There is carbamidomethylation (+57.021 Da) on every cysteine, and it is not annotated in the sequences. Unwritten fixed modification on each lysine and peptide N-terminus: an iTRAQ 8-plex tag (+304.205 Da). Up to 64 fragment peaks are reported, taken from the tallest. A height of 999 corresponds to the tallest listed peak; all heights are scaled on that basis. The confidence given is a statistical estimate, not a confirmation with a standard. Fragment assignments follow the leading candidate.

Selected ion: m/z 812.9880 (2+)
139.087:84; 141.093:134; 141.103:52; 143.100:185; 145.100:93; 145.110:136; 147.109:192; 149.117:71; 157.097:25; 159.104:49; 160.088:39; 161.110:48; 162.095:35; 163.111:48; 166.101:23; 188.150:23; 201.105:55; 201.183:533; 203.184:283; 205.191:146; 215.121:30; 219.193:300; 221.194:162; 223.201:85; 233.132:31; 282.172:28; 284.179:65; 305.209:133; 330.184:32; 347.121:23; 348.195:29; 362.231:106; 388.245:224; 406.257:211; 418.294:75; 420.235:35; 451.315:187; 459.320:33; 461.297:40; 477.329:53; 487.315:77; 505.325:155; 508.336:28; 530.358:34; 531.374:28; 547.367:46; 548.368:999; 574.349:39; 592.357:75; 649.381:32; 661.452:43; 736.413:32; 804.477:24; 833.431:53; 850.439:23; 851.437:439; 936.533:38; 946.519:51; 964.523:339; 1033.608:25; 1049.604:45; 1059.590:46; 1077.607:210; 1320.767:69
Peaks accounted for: y(1) +K at 451.315, y(2) +P at 548.368, y(3) +I at 661.452, y(7) at 1033.608, b(1) +T at 406.257, b(2) +V at 505.325, b(3) +S at 592.357, b(4) +G at 649.381, b(5) +S at 736.413, b(6) +D at 851.437, b(7) +L at 964.523, b(8) +I at 1077.607, y(2)-H2O at 530.358, b(2)-H2O at 487.315, b(3)-H2O at 574.349, b(6)-H2O at 833.431, b(7)-H2O at 946.519, b(8)-H2O at 1059.590, a(2) at 477.329, a(8) at 1049.604, precursor-NH3(2+) at 804.477, int(SGSD) at 347.121, intact tag at 305.209
Top candidate: TVSGSDLIPK
Certainty: 99%
Lower-ranked matches: nothing close
PTMs: only the fixed ones
Elemental formula: C58[13C]14H125N17[15N]2O22
Theoretical neutral mass: 1623.9657 Da
Bonds covered: 9 of 9
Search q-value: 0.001
Species: Microcystis aeruginosa
Residues whose order the peaks leave open: none

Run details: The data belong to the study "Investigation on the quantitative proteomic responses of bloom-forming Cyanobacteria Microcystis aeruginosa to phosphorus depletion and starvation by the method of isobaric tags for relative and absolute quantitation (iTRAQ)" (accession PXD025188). Source species: Microcystis aeruginosa. Conditions of this sample: strain: FACHB-905; material: cells; medium: BG-11 with varied phosphorus; time: 7 days; mixed conditions: phosphorus 5.4 mg/L (2 replicates), 0.054 mg/L (3 replicates), 0 mg/L (3 replicates); fraction: SCX fraction 6. The digest was prepared with trypsin. Spectra from Q Exactive HF, fragmentation method HCD.